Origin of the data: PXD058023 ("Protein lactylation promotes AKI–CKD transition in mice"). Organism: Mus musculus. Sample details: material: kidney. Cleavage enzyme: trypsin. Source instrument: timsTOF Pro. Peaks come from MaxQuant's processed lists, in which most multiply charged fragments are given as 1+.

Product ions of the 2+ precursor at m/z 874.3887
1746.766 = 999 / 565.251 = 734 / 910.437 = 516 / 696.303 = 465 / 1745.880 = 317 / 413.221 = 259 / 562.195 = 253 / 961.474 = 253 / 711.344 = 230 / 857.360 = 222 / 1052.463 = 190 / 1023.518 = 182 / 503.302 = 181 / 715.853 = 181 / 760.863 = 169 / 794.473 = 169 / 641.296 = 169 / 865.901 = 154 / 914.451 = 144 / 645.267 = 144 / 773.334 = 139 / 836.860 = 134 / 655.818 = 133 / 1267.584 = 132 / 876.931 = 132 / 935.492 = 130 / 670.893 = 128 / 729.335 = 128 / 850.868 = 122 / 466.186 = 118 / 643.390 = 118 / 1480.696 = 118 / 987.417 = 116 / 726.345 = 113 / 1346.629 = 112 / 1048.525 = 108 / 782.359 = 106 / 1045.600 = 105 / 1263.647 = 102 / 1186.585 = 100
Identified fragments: y3 at 466.186, b5 at 562.195, y4 at 565.251, y5 at 696.303, y10-17^2 at 729.335, y6 at 910.437, y7 at 1023.518, b8 at 1052.463, y8 at 1186.585, y9 at 1346.629
Assignment: DASQC[Carbamidomethyl]YIK[hydroxyisobutyryl]MVC[Carbamidomethyl]MR
Posterior probability: 0.90
Theoretical neutral mass: 1746.7562 Da
Mass error: +3.8 ppm
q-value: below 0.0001
Protein's organism: Mus musculus